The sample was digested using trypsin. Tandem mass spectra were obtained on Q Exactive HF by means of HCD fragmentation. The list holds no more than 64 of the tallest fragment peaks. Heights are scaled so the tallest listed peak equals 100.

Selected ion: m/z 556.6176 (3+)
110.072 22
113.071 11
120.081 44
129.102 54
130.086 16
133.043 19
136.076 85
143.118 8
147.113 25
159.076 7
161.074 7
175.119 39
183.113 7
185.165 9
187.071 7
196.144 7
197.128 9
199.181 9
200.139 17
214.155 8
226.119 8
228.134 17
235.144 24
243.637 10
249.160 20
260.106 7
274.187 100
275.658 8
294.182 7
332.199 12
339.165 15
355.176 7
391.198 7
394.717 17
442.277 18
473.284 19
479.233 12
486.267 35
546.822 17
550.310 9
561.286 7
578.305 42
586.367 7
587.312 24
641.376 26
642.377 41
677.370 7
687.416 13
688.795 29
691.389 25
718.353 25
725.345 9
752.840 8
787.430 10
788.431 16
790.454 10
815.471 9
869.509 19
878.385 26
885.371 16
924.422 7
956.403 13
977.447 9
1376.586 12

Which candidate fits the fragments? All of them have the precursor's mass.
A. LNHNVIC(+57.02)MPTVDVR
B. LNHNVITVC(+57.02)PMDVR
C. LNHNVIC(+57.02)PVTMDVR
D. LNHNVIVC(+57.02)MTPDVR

The answer is D.

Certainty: very strong
Interpreted peaks: 110.072 immonium H, 133.043 immonium C(cam), 175.119 y1, 200.139 a2, 228.134 b2, 243.637 y4++, 274.187 y2, 479.233 b4, 486.267 y4, 550.310 a5, 578.305 b5, 587.312 y5, 691.389 b6, 718.353 y6, 790.454 b7, 878.385 y7, 977.447 y8